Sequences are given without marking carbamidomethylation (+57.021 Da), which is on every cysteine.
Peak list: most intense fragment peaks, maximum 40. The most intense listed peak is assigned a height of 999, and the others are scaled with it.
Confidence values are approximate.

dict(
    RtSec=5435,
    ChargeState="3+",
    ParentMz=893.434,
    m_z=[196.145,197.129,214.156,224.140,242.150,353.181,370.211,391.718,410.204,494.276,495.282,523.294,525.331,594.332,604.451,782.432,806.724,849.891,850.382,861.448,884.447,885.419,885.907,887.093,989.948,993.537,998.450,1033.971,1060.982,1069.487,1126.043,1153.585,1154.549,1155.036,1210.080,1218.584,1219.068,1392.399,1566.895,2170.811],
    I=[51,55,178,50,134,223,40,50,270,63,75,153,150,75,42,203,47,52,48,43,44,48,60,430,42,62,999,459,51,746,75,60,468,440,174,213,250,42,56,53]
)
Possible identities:
  QLQGLAAPEAGTQEEQEDQEPRPR selected as M+1, probability 0.85
PTMs: none
Calculated monoisotopic mass: 2676.2739 Da
Bond coverage: 11 of 23
Protein match: Cytosolic endo-beta-N-acetylglucosaminidase (ENGASE, Q8NFI3)
Protein's organism: Homo sapiens
Observed mass: 2677.280 Da (M+1 peak)
Peak labels:
- y17^2, 998.45
- y19^2, 1069.49
- y9, 1154.55
- y18^2, 1033.97
- prec-18^3, 887.09
- b4-17, 410.20
- b3-17, 353.18
- y22^2, 1218.58
- y6, 782.43
- a2, 214.16
- y22-17^2, 1210.08
- b5-17, 523.29
- y4, 525.33
- b2, 242.15
- b6-17, 594.33
- y20^2, 1126.04
- y14^2, 849.89
- y19-17^2, 1060.98
- y6^2, 391.72
- b2-18, 224.14
- y15^2, 885.42
- y17-17^2, 989.95
- b3, 370.21

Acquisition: Sample organism: Homo sapiens. Experimental condition: material: cell lysate tryptic digest; method: 1D RP UHPLC-MS/MS, 480 min gradient. Protein digestion was performed with trypsin. Fragmentation used: HCD.